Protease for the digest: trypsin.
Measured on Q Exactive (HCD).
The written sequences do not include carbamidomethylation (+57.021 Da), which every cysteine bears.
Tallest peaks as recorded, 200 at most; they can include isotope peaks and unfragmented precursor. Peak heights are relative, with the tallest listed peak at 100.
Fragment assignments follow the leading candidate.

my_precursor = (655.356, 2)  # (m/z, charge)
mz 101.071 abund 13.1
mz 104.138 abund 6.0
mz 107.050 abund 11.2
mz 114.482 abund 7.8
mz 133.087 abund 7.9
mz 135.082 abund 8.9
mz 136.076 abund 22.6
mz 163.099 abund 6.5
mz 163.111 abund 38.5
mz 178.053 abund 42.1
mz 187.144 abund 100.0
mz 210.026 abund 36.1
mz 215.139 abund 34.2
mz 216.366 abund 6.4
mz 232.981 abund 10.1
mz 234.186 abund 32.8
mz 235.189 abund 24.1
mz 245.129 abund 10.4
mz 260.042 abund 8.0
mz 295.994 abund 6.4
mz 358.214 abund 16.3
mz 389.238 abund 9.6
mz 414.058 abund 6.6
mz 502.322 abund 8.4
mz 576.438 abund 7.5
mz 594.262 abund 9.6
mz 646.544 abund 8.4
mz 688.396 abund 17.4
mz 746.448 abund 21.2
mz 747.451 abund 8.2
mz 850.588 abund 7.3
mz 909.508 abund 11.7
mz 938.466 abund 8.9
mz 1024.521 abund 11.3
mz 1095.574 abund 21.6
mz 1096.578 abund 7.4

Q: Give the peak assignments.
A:
- 389.24: y3+
- 502.32: y4+
- 746.45: y6+
- 909.51: y7+
- 1024.52: y8+
- 1095.57: y9+
- 215.14: b2+
- 187.14: a2+
- 245.13: int PF
- 358.21: int PFI
- 136.08: immonium Y
- 747.45: y6+ M+1
- 1096.58: y9+ M+1

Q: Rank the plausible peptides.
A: TLADYPFIIEK
Assignment confidence: high
Other candidates: none found

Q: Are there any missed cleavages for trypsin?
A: No site was missed.

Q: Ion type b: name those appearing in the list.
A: b2.

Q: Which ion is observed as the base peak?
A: m/z 187.144 represents a2+, namely the first 2 residues (TL), charge 1+, minus CO.

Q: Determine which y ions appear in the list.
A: y3, y4, y6, y7, y8 and y9.